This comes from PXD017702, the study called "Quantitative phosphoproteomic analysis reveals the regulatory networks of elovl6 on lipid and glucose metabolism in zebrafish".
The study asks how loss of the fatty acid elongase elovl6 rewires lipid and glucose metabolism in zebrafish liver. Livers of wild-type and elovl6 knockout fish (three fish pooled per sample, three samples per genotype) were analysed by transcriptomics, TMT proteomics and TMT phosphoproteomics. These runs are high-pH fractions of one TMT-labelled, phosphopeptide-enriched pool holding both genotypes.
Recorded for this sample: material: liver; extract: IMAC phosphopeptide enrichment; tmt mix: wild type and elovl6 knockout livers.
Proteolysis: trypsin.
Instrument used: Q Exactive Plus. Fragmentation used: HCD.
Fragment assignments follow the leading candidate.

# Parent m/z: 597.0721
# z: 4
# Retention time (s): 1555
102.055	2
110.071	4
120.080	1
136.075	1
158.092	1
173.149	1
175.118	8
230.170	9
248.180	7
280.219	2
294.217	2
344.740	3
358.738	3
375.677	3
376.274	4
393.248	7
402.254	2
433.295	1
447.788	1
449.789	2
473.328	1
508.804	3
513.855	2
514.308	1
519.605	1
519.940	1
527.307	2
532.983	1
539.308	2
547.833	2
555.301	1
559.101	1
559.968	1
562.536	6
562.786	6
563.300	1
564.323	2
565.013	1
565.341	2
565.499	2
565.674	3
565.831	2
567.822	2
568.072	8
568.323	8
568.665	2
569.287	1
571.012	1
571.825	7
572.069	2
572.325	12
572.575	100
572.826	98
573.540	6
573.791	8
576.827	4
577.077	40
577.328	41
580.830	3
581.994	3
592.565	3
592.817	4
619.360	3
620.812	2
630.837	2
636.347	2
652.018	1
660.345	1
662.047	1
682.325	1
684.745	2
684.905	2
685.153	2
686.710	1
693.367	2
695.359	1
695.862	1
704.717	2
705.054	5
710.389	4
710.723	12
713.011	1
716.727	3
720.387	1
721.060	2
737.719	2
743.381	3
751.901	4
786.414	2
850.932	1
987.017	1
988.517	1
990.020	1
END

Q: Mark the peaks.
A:
y1 +R 175.118
y6++ 508.804
y8++ +DE 630.837
y9++ +E 695.359
y10++ +L 751.901
b1++ +[+229.1629]-K[+229.1629] 294.217
b2++ +E 358.738
b5++ +S[+79.9663]LE 563.300
b6++ +D 620.812
b10+++ 652.018
b12+++ +QE 737.719
y1-NH3 158.092
y7-H2O++ 564.323
y10-NH3++ 743.381
y11-H3PO4++ 786.414
y12-H3PO4++ 850.932
b3-H3PO4++ 393.248
b4-H3PO4++ 449.789
b5-H3PO4++ 514.308
b6-H3PO4++ 571.825
b7-H3PO4++ 636.347
b8-H3PO4++ 693.367
prec-H3PO4++++ 572.575
prec-H2O++++ 592.565
prec-NH3++++ 592.817
Imm-E 102.055
intact tag 230.170
prec-H3PO4++++ isotope 572.826
y9++ isotope 695.862

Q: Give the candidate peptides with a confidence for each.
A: {"[+229.1629]-K[+229.1629]ES[+79.9663]LEDENLK[+229.1629]QER": 0.99}

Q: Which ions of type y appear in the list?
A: y1, y6, y8, y9 and y10.

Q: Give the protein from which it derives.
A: Solute carrier family 38 member 10 isoform X2 (slc38a10, A0A8M6Z226), residues 982 to 994.

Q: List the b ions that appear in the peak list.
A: b1, b2, b5, b6, b10 and b12.